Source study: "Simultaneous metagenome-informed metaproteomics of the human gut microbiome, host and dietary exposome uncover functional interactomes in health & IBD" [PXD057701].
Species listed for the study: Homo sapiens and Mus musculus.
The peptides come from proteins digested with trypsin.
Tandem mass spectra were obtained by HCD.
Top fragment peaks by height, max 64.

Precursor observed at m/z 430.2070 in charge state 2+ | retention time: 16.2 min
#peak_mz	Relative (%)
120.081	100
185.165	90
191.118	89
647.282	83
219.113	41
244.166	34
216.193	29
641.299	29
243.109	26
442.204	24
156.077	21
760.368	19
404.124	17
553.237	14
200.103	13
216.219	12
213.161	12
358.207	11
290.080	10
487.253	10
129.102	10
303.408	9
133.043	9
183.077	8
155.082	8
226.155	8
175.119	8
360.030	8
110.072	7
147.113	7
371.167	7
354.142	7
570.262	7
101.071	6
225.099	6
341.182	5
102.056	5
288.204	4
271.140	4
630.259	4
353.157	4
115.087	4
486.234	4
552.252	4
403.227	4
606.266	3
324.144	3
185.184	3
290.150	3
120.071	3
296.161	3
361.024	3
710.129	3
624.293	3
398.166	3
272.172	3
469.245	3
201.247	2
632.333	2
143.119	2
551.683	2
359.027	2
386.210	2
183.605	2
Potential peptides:
- AFAQAQSH (prob. 99%)
PTMs: none
Molecular formula: C37H54N12O12
Calculated monoisotopic mass: 858.3984 Da
Error: +1.2 ppm
Cleavages seen: 6 of 7
Source protein: Pregnancy zone protein (Pzp, Q61838)
Residues: 1061-1068
Specificity: one end was not made by the enzyme
Residues the ladder does not order: A1-F2
Peak labels:
mz,ion
101.07,imm. Q
110.07,imm. H
120.08,imm. F
156.08,y_1+
191.12,a_2+
200.10,int AQ
219.11,b_2+
225.10,y_2-H2O+
243.11,y_2+
271.14,int AQA
290.15,b_3+
353.16,y_3-H2O+
354.14,y_3-NH3+
371.17,y_3+
442.20,y_4+
552.25,y_5-H2O+
553.24,y_5-NH3+
570.26,y_5+
641.30,y_6+